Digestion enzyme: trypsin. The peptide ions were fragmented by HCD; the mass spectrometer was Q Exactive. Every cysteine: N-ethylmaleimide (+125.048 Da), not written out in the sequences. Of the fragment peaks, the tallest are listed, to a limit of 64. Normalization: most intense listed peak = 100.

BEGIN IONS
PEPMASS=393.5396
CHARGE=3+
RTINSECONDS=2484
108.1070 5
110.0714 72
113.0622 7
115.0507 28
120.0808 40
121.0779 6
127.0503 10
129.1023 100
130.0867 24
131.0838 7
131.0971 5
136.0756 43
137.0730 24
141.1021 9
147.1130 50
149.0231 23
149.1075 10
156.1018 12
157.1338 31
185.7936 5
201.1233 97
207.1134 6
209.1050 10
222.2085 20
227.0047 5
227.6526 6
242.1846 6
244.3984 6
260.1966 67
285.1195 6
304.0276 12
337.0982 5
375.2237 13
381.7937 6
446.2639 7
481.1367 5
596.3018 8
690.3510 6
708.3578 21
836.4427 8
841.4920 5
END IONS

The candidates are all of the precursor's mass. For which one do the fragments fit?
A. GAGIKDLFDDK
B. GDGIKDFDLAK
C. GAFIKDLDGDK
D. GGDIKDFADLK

D fits best. How many b and y ions match? 1 for A, 4 for B, 1 for C and 7 for D.

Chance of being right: 99%
Peak annotations: {"115.0507": "b2", "120.0808": "imm. F", "129.1023": "y1-H2O", "130.0867": "y1-NH3", "147.1130": "y1", "242.1846": "y2-H2O", "260.1966": "y2", "375.2237": "y3", "446.2639": "y4", "690.3510": "y6-H2O", "708.3578": "y6", "836.4427": "y7"}